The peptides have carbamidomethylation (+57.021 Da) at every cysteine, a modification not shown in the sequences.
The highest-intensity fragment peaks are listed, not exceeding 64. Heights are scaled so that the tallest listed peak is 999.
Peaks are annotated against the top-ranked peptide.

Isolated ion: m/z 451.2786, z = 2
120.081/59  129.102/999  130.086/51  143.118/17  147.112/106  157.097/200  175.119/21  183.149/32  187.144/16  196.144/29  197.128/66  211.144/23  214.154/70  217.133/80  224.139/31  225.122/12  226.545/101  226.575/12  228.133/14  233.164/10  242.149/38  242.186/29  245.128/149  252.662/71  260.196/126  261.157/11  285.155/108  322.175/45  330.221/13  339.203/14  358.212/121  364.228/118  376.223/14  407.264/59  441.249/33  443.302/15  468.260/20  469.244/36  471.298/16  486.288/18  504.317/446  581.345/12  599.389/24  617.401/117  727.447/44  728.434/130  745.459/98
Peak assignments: 147.112 -> y1, 260.196 -> y2, 407.264 -> y3, 504.317 -> y4, 252.662 -> y4++, 617.401 -> y5, 745.459 -> y6, 157.097 -> b2, 285.155 -> b3, 130.086 -> y1-NH3, 242.186 -> y2-H2O, 728.434 -> y6-NH3, 129.102 -> a2, 183.149 -> LP-CO internal, 211.144 -> LP internal, 214.154 -> QL-CO internal, 217.133 -> PF-CO internal, 228.133 -> VQ internal, 233.164 -> FL-CO internal, 242.149 -> QL internal, 245.128 -> PF internal, 261.157 -> FL internal, 339.203 -> QLP internal, 358.212 -> LPF internal, 471.298 -> LPFL internal, 120.081 -> immonium F
Rank 1: GVQLPFLK (secure)
Molecular formula: C44H72N10O10
Theoretical neutral mass: 900.5433 Da
Error: -0.7 ppm
Intensity explained: 82%
Cleavages seen: 6 of 7
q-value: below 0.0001
Protein match: ABC-type dipeptide transport system, periplasmic component (Ferpe_1837, H9UEE5)
Precursor neutral mass: 900.543 Da

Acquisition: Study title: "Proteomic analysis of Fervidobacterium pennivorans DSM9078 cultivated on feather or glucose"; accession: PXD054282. Sampled organism(s): Fervidobacterium pennivorans DSM 9078. Sample details: strain: DSM 9078; genome: CP003260. Digestion: trypsin. Measurements were performed with Orbitrap Exploris 480 as the instrument.